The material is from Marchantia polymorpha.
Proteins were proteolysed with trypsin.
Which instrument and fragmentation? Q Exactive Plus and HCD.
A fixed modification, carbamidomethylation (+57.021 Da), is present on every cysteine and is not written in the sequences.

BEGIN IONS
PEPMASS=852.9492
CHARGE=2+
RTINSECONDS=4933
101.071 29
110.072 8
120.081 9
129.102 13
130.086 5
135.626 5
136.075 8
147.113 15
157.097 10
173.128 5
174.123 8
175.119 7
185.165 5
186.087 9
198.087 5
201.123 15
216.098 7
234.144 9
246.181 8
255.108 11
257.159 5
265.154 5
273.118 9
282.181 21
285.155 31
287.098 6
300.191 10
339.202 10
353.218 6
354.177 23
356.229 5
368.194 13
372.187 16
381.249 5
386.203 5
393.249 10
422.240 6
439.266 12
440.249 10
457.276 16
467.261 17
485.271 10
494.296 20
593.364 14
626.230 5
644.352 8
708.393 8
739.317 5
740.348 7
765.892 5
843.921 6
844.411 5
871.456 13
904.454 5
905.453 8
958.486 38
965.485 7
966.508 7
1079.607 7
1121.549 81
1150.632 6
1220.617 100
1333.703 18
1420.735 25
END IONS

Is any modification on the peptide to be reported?
No modification to report.

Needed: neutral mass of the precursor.
Neutral mass = 2 × (m/z − 1.00728) = 1703.884 Da.

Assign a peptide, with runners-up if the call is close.
VGQSIVYSYDVTFVK (high, 99%)

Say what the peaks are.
[(101.071, "Q immonium"), (120.081, "F immonium"), (129.102, "a2"), (130.086, "y1-NH3"), (136.075, "Y immonium"), (147.113, "y1"), (157.097, "b2"), (173.128, "internal SI-CO"), (186.087, "internal GQ"), (198.087, "internal QS-H2O"), (201.123, "internal SI"), (216.098, "internal QS"), (246.181, "y2"), (255.108, "internal GQS-H2O"), (257.159, "a3"), (273.118, "internal GQS"), (282.181, "internal SIV-H2O"), (285.155, "b3"), (300.191, "internal SIV"), (354.177, "b4-H2O"), (372.187, "b4"), (386.203, "internal GQSI"), (393.249, "y3"), (457.276, "a5"), (467.261, "b5-H2O"), (485.271, "b5"), (494.296, "y4"), (593.364, "y5"), (708.393, "y6"), (765.892, "y13-H2O^2"), (871.456, "y7"), (958.486, "y8"), (1121.549, "y9"), (1220.617, "y10"), (1333.703, "y11"), (1420.735, "y12")]

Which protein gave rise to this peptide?
Transmembrane 9 superfamily member (AXG93_4003s1310, A0A176W9A5), residues 524 to 538 (not unique: other genes encoding it, 1).

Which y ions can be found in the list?
y1, y2, y3, y4, y5, y6, y7, y8, y9, y10, y11 and y12.

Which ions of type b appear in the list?
b2, b3, b4 and b5.

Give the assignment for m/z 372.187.
At m/z 372.187: b4, corresponding to the first 4 residues (VGQS), charge 1+.